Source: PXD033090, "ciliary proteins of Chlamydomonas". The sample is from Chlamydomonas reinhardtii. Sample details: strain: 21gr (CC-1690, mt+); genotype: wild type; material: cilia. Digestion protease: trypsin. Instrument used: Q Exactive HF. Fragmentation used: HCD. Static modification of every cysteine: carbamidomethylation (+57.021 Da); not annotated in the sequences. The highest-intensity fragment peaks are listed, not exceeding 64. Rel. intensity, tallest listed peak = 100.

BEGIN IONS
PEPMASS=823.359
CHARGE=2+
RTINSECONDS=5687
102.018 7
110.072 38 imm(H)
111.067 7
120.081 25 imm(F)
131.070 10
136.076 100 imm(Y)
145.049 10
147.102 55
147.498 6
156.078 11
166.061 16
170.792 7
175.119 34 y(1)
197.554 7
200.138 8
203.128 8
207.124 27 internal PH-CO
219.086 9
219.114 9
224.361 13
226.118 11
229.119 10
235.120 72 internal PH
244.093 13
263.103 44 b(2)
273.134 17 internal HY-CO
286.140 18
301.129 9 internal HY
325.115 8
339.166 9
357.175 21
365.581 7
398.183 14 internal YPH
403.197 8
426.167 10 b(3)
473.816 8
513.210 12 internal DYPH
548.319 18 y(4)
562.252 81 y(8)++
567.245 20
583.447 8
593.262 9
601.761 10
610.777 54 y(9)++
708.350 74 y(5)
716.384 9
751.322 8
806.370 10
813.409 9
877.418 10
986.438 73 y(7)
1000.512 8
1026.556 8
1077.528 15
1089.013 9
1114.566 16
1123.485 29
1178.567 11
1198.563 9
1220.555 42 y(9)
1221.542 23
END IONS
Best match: FDYPHYDCPLYR - confident
Mods: only the fixed ones | Elemental formula: C77H100N18O21S | Intensity explained: 59% | Bonds covered: 7 of 11 | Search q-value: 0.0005 | From protein: AAA+ ATPase domain-containing protein (CHLRE_16g685450v5, A0A2K3CUR8) | Location: 4153-4164 | Species: Chlamydomonas reinhardtii | Measured neutral mass: 1644.703 Da | Residues whose order the peaks leave open: F1-D2, Y6-D7, P9-Y11